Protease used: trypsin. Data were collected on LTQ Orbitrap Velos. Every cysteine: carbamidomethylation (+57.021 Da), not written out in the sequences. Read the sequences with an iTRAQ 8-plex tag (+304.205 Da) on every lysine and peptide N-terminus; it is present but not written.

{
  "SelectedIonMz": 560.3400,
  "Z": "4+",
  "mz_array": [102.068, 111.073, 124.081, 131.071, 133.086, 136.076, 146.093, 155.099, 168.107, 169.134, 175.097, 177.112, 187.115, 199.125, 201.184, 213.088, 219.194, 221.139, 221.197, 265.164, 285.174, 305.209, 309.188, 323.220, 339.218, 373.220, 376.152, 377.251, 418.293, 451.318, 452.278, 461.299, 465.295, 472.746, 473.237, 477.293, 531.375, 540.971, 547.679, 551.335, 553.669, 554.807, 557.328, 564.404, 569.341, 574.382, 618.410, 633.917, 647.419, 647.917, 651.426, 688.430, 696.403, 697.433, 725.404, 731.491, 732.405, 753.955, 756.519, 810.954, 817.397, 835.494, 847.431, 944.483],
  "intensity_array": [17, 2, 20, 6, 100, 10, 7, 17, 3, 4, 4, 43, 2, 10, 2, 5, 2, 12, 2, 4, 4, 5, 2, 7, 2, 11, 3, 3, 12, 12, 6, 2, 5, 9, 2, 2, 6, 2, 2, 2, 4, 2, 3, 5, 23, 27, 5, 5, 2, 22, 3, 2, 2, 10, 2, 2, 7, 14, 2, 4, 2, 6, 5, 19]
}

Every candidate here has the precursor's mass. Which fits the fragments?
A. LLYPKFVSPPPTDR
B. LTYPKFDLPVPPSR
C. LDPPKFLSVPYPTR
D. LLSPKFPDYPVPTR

D, i.e. LLSPKFPDYPVPTR.

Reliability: very likely
Identified fragments:
Y immonium 136.076
y3^2+ 187.115
y5^2+ 285.174
y3 373.220
internal PDY 376.152
b1 418.293
y8^2+ 472.746
b2 531.375
y11^3+ 540.971
y5-18 551.335
y5 569.341
b5^2+ 574.382
b3 618.410
b6^2+ 647.917
y6 732.405
b8^2+ 753.955
y11^2+ 810.954
b9^2+ 835.494
y7 847.431
y8 944.483